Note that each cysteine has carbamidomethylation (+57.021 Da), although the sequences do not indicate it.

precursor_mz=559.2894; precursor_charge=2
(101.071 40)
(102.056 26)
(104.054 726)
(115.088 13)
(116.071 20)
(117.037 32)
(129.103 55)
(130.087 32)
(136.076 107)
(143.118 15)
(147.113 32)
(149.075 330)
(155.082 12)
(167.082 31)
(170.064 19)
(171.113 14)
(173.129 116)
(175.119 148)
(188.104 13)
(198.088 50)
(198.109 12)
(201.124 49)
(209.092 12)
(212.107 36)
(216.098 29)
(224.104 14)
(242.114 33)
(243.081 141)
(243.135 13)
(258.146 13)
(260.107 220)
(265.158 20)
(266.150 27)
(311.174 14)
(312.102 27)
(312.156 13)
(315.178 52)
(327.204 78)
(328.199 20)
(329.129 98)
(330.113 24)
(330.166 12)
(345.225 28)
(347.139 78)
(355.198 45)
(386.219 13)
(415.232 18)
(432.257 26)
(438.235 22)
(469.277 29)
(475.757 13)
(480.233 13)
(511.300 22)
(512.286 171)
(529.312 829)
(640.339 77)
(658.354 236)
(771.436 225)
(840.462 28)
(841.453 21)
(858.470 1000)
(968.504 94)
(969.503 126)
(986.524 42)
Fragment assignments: y1 (175.119), y3 (345.225), y4 (432.257), y5 (529.312), y5++ (265.158), y6 (658.354), y7 (771.436), y7++ (386.219), y8 (858.470), y9 (986.524), b2 (260.107), b3 (347.139), y3-NH3 (328.199), y4-NH3 (415.232), y5-H2O (511.300), y5-NH3 (512.286), y6-H2O (640.339), y8-H2O (840.462), y9-NH3 (969.503), b2-NH3 (243.081), b3-H2O (329.129), b3-NH3 (330.113), int GI-CO (143.118), int GI (171.113), int SI-CO (173.129), int QS-CO (188.104), int QS-H2O (198.088), int SI (201.124), int QS (216.098), int PSG-H2O (224.104), int PSG (242.114), int IE (243.135), int SGI (258.146), int SIE-H2O (312.156), int SIE (330.166), int PSGI (355.198), Imm-Q (101.071), Imm-E (102.056), Imm-M (104.054)
Proposed peptide: MQSIEPSGIR (confident, 99%)
Modified residues: none
Formula: C46H80N14O16S
Monoisotopic mass: 1116.5597 Da
Share of listed intensity explained: 81%
Cleavages seen: 8 of 9
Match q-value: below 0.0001
Neutral mass: 1116.564 Da
Stretches of unproven order: G8-I9

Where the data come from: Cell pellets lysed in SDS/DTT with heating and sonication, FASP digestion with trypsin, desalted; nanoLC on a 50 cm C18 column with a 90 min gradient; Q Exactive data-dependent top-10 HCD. The protease used was trypsin. Which instrument? Q Exactive.